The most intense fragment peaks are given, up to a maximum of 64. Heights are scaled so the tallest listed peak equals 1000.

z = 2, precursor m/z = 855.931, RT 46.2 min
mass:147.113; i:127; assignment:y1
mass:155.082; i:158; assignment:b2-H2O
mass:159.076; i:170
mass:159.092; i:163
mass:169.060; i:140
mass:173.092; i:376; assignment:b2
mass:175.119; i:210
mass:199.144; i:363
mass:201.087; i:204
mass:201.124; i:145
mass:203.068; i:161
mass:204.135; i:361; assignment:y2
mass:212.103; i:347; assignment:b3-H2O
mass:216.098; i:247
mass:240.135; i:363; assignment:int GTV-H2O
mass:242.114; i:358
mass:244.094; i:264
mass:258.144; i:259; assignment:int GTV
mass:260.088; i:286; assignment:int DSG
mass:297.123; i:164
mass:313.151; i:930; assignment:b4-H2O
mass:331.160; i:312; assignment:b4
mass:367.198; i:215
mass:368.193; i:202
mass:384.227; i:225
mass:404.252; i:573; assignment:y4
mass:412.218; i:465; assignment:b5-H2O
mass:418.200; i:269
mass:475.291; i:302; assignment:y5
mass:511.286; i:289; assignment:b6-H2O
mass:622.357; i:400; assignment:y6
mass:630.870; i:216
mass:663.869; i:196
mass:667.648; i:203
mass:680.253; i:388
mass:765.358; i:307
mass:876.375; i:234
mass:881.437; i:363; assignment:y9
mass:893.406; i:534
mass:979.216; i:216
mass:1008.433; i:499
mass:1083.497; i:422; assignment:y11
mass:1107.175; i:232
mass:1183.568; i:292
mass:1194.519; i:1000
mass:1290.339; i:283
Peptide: ATGTVVVSDSGDFASIGK
Chance of being right: 0.99
Elemental formula: C73H119N19O28
Theoretical neutral mass: 1709.8472 Da
Bond coverage: 9 of 17
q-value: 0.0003
Protein: Transaldolase (MMYC01_207653, A0A175VW03)
Species: Madurella mycetomatis

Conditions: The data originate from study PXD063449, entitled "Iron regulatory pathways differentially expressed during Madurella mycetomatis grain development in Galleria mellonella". The sample was taken from Madurella mycetomatis. Sample details: strain: MM55; material: mycelia; treatment: iron limitation; time: 7 days; medium: iron-deplete yeast nitrogen base with glucose and glutamine, pH 6.5; extract: SDS lysate, FASP tryptic digest. Proteins were proteolysed with trypsin. Fragment spectra were generated by HCD and measured on Q Exactive.